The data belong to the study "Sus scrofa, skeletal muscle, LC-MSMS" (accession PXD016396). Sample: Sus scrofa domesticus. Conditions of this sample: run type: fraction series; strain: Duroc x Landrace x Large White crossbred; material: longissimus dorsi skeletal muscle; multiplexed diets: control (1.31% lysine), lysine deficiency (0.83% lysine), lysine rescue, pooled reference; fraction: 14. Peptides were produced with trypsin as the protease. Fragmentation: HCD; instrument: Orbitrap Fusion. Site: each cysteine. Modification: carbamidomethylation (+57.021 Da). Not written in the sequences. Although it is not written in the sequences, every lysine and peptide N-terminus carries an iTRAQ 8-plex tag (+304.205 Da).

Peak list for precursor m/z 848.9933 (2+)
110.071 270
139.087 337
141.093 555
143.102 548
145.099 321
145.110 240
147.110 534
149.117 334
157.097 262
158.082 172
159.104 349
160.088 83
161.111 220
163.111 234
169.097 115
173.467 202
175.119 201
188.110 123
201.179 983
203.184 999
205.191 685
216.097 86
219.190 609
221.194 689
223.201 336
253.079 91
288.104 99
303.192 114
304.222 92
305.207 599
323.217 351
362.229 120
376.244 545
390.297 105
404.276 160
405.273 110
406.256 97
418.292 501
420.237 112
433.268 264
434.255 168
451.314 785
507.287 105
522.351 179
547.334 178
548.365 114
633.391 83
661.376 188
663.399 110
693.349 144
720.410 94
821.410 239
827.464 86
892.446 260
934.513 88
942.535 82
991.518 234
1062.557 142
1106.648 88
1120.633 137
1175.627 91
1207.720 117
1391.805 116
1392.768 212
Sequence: AMGEQAVALAK
Match probability: 0.99
Formula: C60[13C]14H129N19[15N]2O21S
Calculated monoisotopic mass: 1695.9803 Da
Bond coverage: 9 of 10
Neutral mass: 1695.972 Da
Stretches of unproven order: G3-E4
Interpreted peaks: 451.314 (y1); 376.244 (b1); 892.446 (b6); 821.410 (b5); 991.518 (b7); 661.376 (y10^2+); 522.351 (y2); 693.349 (b4); 1062.557 (b8); 507.287 (b2); 1175.627 (b9)